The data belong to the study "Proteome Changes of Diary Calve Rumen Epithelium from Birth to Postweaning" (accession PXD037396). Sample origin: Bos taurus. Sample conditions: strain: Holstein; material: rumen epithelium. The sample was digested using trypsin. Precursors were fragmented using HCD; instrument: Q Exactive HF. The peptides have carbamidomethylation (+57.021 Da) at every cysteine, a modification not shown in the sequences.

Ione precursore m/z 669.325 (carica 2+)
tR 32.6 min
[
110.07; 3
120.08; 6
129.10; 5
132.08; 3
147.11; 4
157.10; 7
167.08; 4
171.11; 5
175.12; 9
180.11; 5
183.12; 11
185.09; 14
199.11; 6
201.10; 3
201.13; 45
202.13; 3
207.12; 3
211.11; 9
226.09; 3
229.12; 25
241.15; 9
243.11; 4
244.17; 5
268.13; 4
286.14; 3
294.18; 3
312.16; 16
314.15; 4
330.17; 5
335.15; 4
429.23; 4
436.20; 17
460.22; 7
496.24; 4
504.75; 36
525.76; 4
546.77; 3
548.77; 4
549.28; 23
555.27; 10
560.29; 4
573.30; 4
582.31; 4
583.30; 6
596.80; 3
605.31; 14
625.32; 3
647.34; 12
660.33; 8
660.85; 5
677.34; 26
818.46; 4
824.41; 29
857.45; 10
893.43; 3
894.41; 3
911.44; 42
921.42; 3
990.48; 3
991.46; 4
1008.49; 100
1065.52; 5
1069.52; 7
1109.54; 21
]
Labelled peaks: 175.12 -> y1 +R; 335.15 -> y2 +C; 436.20 -> y3 +T; 549.28 -> y4 +I; 677.34 -> y5 +Q; 824.41 -> y6 +F; 911.44 -> y7 +S; 1008.49 -> y8 +P; 504.75 -> y8 2+; 1109.54 -> y9 +T; 555.27 -> y9 2+; 330.17 -> b3 +EVT; 893.43 -> y7-H2O; 894.41 -> y7-NH3; 990.48 -> y8-H2O; 991.46 -> y8-NH3; 312.16 -> b3-H2O; 496.24 -> b5-H2O; 157.10 -> int PS-CO; 167.08 -> int PS-H2O; 171.11 -> int TP-CO; 185.09 -> int PS; 199.11 -> int TP; 268.13 -> int TPS-H2O; 286.14 -> int TPS; 460.22 -> int PSFQ; 573.30 -> int PSFQI; 120.08 -> imm F
Matches:
1) EVTPSFQITCR	very high, 99%
Mods: only the fixed ones
Backbone bonds with an ion: 9 of 10
From protein: Desmoglein 3 (DSG3, E1BM91)
Organism: Bos taurus
Neutral mass: 1336.635 Da
Residues whose order the peaks leave open: E1-V2